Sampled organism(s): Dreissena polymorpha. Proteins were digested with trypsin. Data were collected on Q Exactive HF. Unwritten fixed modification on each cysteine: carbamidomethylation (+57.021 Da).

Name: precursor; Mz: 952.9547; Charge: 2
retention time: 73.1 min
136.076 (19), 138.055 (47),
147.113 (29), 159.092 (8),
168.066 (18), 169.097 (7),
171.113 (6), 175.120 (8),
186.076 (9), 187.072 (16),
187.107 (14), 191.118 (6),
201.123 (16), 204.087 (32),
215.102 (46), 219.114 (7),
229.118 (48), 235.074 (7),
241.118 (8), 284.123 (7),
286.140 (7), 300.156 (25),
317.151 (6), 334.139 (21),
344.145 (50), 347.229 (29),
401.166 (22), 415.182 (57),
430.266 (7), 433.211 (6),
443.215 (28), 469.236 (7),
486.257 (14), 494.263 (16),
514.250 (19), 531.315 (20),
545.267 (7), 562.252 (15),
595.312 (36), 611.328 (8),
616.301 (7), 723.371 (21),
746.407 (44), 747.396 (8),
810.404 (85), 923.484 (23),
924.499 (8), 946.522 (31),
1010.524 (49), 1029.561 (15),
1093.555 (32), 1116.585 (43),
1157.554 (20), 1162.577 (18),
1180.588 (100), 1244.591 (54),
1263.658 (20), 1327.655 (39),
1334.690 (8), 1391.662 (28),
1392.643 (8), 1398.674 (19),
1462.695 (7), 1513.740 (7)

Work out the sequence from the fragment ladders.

The neutral mass calculated from the precursor m/z 952.9547 and charge 2+ is 1903.895 Da.

y ions: C-terminus first, starting mass water plus a proton (19.018):
y1 147.113: +128.095 = K
y3 347.229: +200.116 = a gap, perhaps L/I + S, or T + V
y4 494.263: +147.034 = M(+15.99)
y5 595.312: +101.049 = T
y6 723.371: +128.059 = Q
y7 810.404: +87.033 = S
y8 923.484: +113.080 = L/I
y9 1010.524: +87.040 = S
y10 1157.554: +147.030 = M(+15.99)
y11 1244.591: +87.037 = S
y12 1391.662: +147.071 = F
y13 1462.695: +71.033 = A
MH+ - last y ion: 442.21 = an unassigned stretch

Start at 1.007 (a proton) and follow the b series from the N-terminus:
b2 215.102: +214.095 = a gap, perhaps D + V
b4 443.215: +228.113 = a gap, perhaps D + L/I, or E + V, or M + P
b5 514.250: +71.035 = A

These steps get as far as (214.095 Da)(228.113 Da)AFSM(ox)SLSQTM(ox)(200.116 Da)K, leaving the gaps open. Read L as L or I.

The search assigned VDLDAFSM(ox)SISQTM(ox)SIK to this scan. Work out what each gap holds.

Gap 214.095 -> VD (214.095)
Gap 228.113 -> LD (228.111)
Gap 200.116 -> SI (200.116)
Whole peptide: calculated 1903.891 Da, measured 1903.895.

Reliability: 99%
Interpreted peaks: 147.113 y(1) | 187.107 a(2) | 215.102 b(2) | 300.156 internal LDA | 334.139 internal DAF | 344.145 internal DLD | 347.229 y(3) | 415.182 internal DLDA | 430.266 y(4)-CH4SO | 443.215 b(4) | 486.257 a(5) | 494.263 y(4) | 514.250 b(5) | 531.315 y(5)-CH4SO | 595.312 y(5) | 723.371 y(6) | 746.407 y(7)-CH4SO | 810.404 y(7) | 923.484 y(8) | 946.522 y(9)-CH4SO | 1010.524 y(9) | 1093.555 y(10)-CH4SO | 1157.554 y(10) | 1180.588 y(11)-CH4SO | 1244.591 y(11) | 1327.655 y(12)-CH4SO | 1391.662 y(12) | 1462.695 y(13)